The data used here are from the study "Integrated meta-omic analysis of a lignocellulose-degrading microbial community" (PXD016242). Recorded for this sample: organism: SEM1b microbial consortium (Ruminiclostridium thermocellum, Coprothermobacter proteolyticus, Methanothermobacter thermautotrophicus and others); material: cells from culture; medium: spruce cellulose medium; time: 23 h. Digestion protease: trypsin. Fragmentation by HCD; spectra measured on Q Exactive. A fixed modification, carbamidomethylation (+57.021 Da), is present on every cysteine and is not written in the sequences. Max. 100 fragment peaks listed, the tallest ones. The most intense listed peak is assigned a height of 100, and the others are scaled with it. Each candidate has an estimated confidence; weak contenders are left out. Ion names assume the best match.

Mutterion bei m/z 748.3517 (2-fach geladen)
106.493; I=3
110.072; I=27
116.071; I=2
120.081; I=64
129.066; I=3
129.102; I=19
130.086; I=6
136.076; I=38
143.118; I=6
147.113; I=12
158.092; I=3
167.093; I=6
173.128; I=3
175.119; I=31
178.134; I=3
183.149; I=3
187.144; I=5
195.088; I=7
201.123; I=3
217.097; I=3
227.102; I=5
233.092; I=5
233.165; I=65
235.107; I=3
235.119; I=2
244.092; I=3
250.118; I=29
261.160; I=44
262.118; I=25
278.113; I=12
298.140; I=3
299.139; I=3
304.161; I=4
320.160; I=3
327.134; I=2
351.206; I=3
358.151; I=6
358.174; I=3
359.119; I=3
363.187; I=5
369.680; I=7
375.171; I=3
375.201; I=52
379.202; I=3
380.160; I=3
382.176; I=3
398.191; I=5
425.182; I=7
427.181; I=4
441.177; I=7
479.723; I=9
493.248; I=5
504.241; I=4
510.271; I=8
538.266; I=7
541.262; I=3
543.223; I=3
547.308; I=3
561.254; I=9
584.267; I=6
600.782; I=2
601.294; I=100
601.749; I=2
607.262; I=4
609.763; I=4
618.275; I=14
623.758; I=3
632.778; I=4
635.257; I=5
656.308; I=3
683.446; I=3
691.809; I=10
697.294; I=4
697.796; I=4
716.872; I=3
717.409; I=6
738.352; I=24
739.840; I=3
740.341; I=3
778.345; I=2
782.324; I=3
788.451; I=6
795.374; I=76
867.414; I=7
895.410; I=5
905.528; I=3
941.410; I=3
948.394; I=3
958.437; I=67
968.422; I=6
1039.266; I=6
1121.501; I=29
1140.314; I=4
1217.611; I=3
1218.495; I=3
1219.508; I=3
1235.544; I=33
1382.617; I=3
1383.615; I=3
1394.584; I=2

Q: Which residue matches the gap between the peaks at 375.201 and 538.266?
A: Between the peaks lies a gap of 163.065, matching tyrosine (Y), for which the residue mass is 163.063.

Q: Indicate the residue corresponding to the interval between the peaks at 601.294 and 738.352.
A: Peak-to-peak difference 137.058; matches histidine (H), residue mass 137.059.

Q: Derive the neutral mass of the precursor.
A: 1494.689 Da = 2 × (m/z − 1.00728).

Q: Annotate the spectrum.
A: [(175.119, "y1 +R"), (304.161, "y2 +E"), (504.241, "y4 +EA"), (601.294, "y5 +P"), (738.352, "y6 +H"), (369.680, "y6++"), (795.374, "y7 +G"), (398.191, "y7++"), (958.437, "y8 +Y"), (479.723, "y8++"), (1235.544, "y10 +NY"), (618.275, "y10++"), (1382.617, "y11 +F"), (691.809, "y11++"), (261.160, "b2 +LF"), (375.201, "b3 +N"), (538.266, "b4 +Y"), (895.410, "b7 +YGH"), (1121.501, "b9 +PE"), (561.254, "b9++"), (158.092, "y1-NH3"), (584.267, "y5-NH3"), (778.345, "y7-NH3"), (941.410, "y8-NH3"), (609.763, "y10-NH3++"), (358.174, "b3-NH3"), (740.341, "b6-H2O"), (233.165, "a2"), (510.271, "a4"), (867.414, "a7"), (739.840, "prec-NH3++"), (167.093, "internal-GH-CO"), (195.088, "internal-GH"), (227.102, "internal-PE"), (235.119, "internal-HP"), (250.118, "internal-NY-CO"), (262.118, "internal-FN"), (278.113, "internal-NY"), (298.140, "internal-PEA"), (299.139, "internal-YY-CO"), (327.134, "internal-YY"), (358.151, "internal-YGH"), (425.182, "internal-FNY"), (427.181, "internal-PEAE"), (441.177, "internal-NYY"), (110.072, "imm(H)"), (120.081, "imm(F)"), (136.076, "imm(Y)"), (1383.615, "y11 13C")]

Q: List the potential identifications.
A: LFNYYGHPEAER
Estimated probability: 0.99
Next best: none in contention